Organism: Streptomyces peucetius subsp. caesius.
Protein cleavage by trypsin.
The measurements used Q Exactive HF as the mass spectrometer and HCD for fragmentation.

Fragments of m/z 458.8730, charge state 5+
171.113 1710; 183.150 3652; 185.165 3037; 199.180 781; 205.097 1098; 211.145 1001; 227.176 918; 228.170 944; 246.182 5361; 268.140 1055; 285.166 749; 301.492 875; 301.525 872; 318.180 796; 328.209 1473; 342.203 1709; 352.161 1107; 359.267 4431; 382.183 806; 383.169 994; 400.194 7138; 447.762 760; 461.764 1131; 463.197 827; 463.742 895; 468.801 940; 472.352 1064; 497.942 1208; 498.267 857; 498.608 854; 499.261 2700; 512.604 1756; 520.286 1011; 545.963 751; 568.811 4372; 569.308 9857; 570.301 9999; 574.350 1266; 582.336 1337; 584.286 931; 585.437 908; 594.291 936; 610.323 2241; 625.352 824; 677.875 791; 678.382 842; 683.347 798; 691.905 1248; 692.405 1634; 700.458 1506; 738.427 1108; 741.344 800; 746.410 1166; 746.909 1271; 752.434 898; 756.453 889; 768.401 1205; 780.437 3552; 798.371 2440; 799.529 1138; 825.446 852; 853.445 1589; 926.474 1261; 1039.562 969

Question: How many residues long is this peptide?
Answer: 20 amino acid residues.

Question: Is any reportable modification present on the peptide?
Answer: No, none.

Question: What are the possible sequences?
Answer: {"AVQRDPLKGFLEHVDLLLVK": "high"}

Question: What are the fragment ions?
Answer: 171.113 [b2], 183.150 [int PL-CO], 199.180 [int LL-CO], 205.097 [int GF], 211.145 [int PL], 227.176 [int LL], 228.170 [y2-H2O], 246.182 [y2], 285.166 [int QR], 318.180 [int GFL], 342.203 [int DLL], 352.161 [int HVD], 359.267 [y3], 400.194 [int QRD], 468.801 [y8(2+)], 472.352 [y4], 497.942 [b13(3+)], 499.261 [int VQRD], 569.308 [b15(3+)], 570.301 [b5], 574.350 [y15(3+)], 585.437 [y5], 677.875 [b12(2+)], 678.382 [b12(2+) M+1], 691.905 [y12(2+)], 692.405 [y12(2+) M+1], 700.458 [y6], 746.410 [b13(2+)], 746.909 [b13(2+) M+1], 780.437 [b7], 799.529 [y7], 853.445 [b15(2+)]